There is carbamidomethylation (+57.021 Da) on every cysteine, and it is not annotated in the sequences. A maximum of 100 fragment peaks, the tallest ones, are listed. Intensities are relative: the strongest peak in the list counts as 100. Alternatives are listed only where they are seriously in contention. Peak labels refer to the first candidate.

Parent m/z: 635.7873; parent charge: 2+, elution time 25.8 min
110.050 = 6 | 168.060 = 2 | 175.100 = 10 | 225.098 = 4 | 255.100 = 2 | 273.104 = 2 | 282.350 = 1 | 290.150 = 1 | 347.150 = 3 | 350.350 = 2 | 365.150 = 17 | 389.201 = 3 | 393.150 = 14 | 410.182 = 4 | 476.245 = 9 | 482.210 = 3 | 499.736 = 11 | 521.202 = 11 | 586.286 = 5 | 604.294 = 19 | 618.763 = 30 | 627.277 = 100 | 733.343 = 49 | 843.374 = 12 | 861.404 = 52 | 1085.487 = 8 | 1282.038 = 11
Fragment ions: 225.098 -> SH internal; 290.150 -> y2; 393.150 -> b4-NH3; 410.182 -> b4; 476.245 -> y4; 482.210 -> b9-H2O(2+); 499.736 -> y8(2+); 521.202 -> b5-NH3; 586.286 -> y5-H2O; 604.294 -> y5; 627.277 -> precursor-NH3(2+); 733.343 -> y6; 861.404 -> y7; 1085.487 -> y9
Likeliest peptide: QGSHQEQSVDR
Est. probability: 99%
Modified residues: none | Calculated monoisotopic mass: 1269.5698 Da | Precursor mass error: -7.7 ppm | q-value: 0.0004 | Protein match: Filaggrin (FLG, P20930) | Protein positions: 2150-2160 | Neutral mass: 1269.560 Da | Order taken from the database: Q1-G2, S8-V9, D10-R11

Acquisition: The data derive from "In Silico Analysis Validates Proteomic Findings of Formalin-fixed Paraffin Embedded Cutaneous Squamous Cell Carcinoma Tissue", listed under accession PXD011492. Organism: Homo sapiens. Conditions of this sample: material: skin tissue, formalin-fixed paraffin-embedded, laser-capture microdissected; clinical group: normal skin. The proteins were cleaved with trypsin. The measurements were made on LTQ Orbitrap.